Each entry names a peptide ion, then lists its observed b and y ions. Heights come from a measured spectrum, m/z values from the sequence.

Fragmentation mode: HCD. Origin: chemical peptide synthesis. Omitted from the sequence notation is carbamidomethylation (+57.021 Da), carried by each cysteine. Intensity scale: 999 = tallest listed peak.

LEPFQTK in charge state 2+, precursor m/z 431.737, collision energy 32
[620.340,999] <y5>;[310.674,642] <y5²⁺>;[147.113,599] <y1>;[523.287,416] <y4>;[243.134,394] <b2>;[376.219,202] <y3>;[248.160,98] <y2>

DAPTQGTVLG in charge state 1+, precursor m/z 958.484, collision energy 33
[772.420,999] <y8>;[671.299,778] <b7>;[770.368,671] <b8>;[513.230,657] <b5>;[385.172,609] <b4>;[570.252,557] <b6>;[284.124,463] <b3>;[883.452,354] <b9>;[189.123,281] <y2>;[187.071,196] <b2>;
[574.320,155] <y6>

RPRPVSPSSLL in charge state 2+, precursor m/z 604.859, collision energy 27
[539.312,999] <b10²⁺>;[1052.610,463] <y10>;[410.262,274] <b3>;[955.557,235] <y9>;[482.770,220] <b9²⁺>;[516.303,186] <y5>;[132.102,163] <y1>;[245.186,156] <y2>;[254.161,154] <b2>;[799.456,115] <y8>

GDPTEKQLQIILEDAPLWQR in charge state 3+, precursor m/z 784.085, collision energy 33
[699.394,999] <y5>;[770.431,543] <y6>;[1127.584,539] <y9>;[1014.500,527] <y8>;[885.458,517] <y7>;[1110.579,292] <b10>;[997.495,280] <b9>;[555.793,261] <b10²⁺>;[499.251,210] <b9²⁺>;[175.119,171] <y1>;
[489.257,150] <y3>;[869.436,127] <b8>;[350.200,127] <y5²⁺>;[1240.668,117] <y10>;[1223.663,104] <b11>;[303.178,100] <y2>;[756.352,93] <b7>;[612.335,81] <b11²⁺>;[602.341,77] <y4>;[826.430,53] <b15²⁺>;
[500.199,48] <b5>;[435.222,45] <b8²⁺>;[1353.753,45] <y11>;[173.056,36] <b2>;[628.294,26] <b6>;[1089.599,25] <y18²⁺>

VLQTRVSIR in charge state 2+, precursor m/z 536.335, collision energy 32
[175.119,999] <y1>;[897.552,247] <b8>;[213.160,143] <b2>;[375.235,130] <y3>;[474.303,106] <y4>;[784.468,102] <b7>;[486.801,100] <y8²⁺>;[598.367,87] <b5>

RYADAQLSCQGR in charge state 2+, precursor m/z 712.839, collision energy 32
[506.236,999] <b4>;[919.441,934] <y8>;[1268.569,299] <y11>;[705.331,171] <b6>;[175.119,144] <y1>;[818.416,143] <b7>;[905.448,111] <b8>;[1105.505,106] <y10>;[607.262,81] <y5>;[1250.558,80] <b11>;
[1034.468,76] <y9>;[1065.478,73] <b9>;[720.346,73] <y6>;[848.404,57] <y7>;[1193.537,56] <b10>;[391.209,50] <b3>;[232.140,45] <y2>;[577.273,42] <b5>;[453.227,35] <b8²⁺>;[360.199,35] <y3>

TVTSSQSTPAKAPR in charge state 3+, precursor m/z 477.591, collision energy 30
[615.826,999] <y12²⁺>;[639.394,292] <y6>;[201.123,275] <b2>;[521.786,229] <y10²⁺>;[565.302,167] <y11²⁺>;[827.473,144] <y8>;[320.200,65] <y6²⁺>;[343.209,65] <y3>;[740.441,64] <y7>;[272.172,60] <y2>;
[175.119,57] <y1>;[955.532,41] <y9>;[302.171,32] <b3>;[1042.564,26] <y10>;[471.304,25] <y4>

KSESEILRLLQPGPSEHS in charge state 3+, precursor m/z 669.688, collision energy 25
[939.981,999] <y17²⁺>;[649.377,907] <b11²⁺>;[710.310,833] <y7>;[882.978,582] <b16²⁺>;[896.465,365] <y16²⁺>;[243.109,336] <y2>;[831.944,240] <y15²⁺>;[585.348,223] <b10²⁺>;[355.659,200] <y7²⁺>;[723.907,130] <y13²⁺>;
[726.414,89] <b13²⁺>;[216.134,89] <b2>;[788.428,76] <y14²⁺>;[667.365,73] <y12²⁺>;[610.823,71] <y11²⁺>;[556.236,67] <y5>;[818.457,63] <b15²⁺>;[345.177,55] <b3>;[951.453,48] <y9>;[838.369,45] <y8>;
[528.806,45] <b9²⁺>;[472.264,43] <b8²⁺>;[613.258,43] <y6>;[106.050,38] <y1>;[561.251,37] <b5>;[419.688,29] <y8²⁺>

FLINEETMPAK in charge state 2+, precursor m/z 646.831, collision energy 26
[261.160,999] <b2>;[1032.503,710] <y9>;[919.419,698] <y8>;[315.203,548] <y3>;[147.113,368] <y1>;[676.333,276] <y6>;[547.291,270] <y5>;[805.376,253] <y7>;[516.755,152] <y9²⁺>;[446.243,126] <y4>;
[573.297,117] <y10²⁺>;[374.244,69] <b3>;[218.150,41] <y2>

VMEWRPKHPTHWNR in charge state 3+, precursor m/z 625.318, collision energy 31
[822.419,999] <y12²⁺>;[405.704,964] <y6²⁺>;[810.401,917] <y6>;[887.939,738] <y13²⁺>;[1064.546,576] <b8>;[474.233,360] <y7²⁺>;[757.897,357] <y11²⁺>;[612.300,348] <y4>;[927.487,302] <b7>;[475.241,242] <y3>;
[231.116,240] <b2>;[306.654,239] <y4²⁺>;[175.119,221] <y1>;[713.348,218] <y5>;[850.417,133] <b13²⁺>;[357.178,120] <y5²⁺>;[947.459,120] <y7>;[702.339,112] <b5>;[586.807,86] <y9²⁺>;[631.827,78] <b10²⁺>;
[700.356,67] <b11²⁺>;[664.858,59] <y10²⁺>;[793.396,56] <b12²⁺>;[360.159,40] <b3>

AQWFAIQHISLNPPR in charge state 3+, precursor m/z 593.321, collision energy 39
[175.119,999] <y1>;[683.383,807] <y6>;[200.103,616] <b2>;[933.526,541] <y8>;[796.468,533] <y7>;[369.224,449] <y3>;[1061.585,336] <y9>;[467.267,205] <y8²⁺>;[483.267,140] <y4>;[596.352,134] <y5>;
[272.172,95] <y2>;[1245.706,89] <y11>;[623.357,69] <y11²⁺>;[696.891,68] <y12²⁺>;[1174.669,60] <y10>;[587.838,52] <y10²⁺>;[386.182,39] <b3>